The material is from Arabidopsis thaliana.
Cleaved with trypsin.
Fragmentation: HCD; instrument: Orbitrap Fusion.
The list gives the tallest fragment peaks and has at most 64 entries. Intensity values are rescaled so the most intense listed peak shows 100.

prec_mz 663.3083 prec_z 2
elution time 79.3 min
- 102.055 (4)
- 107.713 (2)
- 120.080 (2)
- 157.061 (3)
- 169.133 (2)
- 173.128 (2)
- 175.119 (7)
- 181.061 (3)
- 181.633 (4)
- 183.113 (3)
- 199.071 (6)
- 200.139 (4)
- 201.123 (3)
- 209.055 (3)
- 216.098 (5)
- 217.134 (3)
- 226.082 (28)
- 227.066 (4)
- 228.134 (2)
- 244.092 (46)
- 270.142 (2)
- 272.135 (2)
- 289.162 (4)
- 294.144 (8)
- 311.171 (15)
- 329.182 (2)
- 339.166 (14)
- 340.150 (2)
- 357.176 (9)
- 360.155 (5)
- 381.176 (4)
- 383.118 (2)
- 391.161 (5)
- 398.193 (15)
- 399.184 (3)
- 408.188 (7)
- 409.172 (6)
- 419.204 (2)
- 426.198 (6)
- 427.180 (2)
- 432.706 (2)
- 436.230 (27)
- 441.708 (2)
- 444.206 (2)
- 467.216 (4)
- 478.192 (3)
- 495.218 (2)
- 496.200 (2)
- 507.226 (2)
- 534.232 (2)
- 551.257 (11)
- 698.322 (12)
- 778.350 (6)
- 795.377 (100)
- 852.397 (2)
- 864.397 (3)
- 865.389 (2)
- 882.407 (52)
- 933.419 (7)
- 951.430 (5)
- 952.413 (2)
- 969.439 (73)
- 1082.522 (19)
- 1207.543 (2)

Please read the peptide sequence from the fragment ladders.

Taking the precursor at m/z 663.3083 with its charge of 2+, we get a neutral mass of 1324.602 Da.

y series read C-terminus first; origin at water plus a proton (19.018):
y1 175.119: +156.101 = R
y2 289.162: +114.043 = N
y3 436.230: +147.068 = F
y4 551.257: +115.027 = D
y5 698.322: +147.065 = F
y6 795.377: +97.055 = P
y7 882.407: +87.030 = S
y8 969.439: +87.032 = S
y9 1082.522: +113.083 = L/I
End of the y ladder to MH+: 243.09 = perhaps D + Q, or E + N, or G + W (order unknown)

In the b series, reading runs from the N-terminus and begins at a proton (1.007):
b2 244.092: +243.085 = perhaps D + Q, or E + N, or G + W (order unknown)
b3 357.176: +113.084 = L/I
b4 444.206: +87.030 = S

From these steps alone: {243.085}LSSPFDFNR. Each L may be isoleucine.

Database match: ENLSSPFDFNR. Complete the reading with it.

243.085 Da is EN, whose residues add up to 243.086.
Whole peptide: calculated 1324.605 Da, measured 1324.602.

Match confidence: confident
Assigned peaks:
y1+ 175.119
y2+ 289.162
y3+ 436.230
y4+ 551.257
y5+ 698.322
y6+ 795.377
y6++ 398.193
y7+ 882.407
y7++ 441.708
y8+ 969.439
y9+ 1082.522
b2+ 244.092
b3+ 357.176
b4+ 444.206
y2-NH3+ 272.135
y3-NH3+ 419.204
y4-NH3+ 534.232
y6-NH3+ 778.350
y7-H2O+ 864.397
y7-NH3+ 865.389
y7-H2O++ 432.706
y8-H2O+ 951.430
y8-NH3+ 952.413
b2-H2O+ 226.082
b2-NH3+ 227.066
b3-H2O+ 339.166
b3-NH3+ 340.150
b4-H2O+ 426.198
b4-NH3+ 427.180
a1+ 102.055
a2+ 216.098
a3+ 329.182
LS-CO internal 173.128
LS-H2O internal 183.113
NL-CO internal 200.139
LS internal 201.123
NL internal 228.134
PFD internal 360.155
PFDF internal 507.226
imm. F 120.080